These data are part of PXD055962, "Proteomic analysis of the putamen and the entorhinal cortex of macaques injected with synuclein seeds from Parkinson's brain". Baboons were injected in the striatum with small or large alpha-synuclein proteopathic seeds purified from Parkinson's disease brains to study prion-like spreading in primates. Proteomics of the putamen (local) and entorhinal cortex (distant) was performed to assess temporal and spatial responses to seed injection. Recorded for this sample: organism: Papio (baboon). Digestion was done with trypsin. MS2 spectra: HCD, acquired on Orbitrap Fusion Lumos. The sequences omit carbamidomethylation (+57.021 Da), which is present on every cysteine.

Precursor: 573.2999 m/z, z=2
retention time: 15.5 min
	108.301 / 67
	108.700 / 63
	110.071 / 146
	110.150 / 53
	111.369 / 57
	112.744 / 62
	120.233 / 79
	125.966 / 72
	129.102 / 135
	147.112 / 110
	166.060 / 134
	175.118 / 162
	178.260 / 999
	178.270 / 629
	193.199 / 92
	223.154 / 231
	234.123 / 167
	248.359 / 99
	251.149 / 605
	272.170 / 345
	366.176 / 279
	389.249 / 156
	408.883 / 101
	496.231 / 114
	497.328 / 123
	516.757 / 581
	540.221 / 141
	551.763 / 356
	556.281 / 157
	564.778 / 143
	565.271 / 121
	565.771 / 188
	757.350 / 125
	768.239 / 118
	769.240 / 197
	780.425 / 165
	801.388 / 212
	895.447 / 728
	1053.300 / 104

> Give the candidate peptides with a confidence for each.
LHDVYENKK
Probability correct: 99%

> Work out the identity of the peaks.
y1 147.112, y3 389.249, y6 780.425, y7 895.447, y8^2 516.757, b2 251.149, b3 366.176, b6 757.350, y1-18 129.102, a2 223.154, immonium H 110.071

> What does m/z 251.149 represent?
Peak m/z 251.149 -> b2: the first 2 residues (LH), charge 1+.

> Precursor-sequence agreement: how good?
Error in ppm: -2.1 (calculated m/z 573.3011).

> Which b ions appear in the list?
b2, b3 and b6.

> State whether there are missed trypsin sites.
Total missed: 1 (after K8).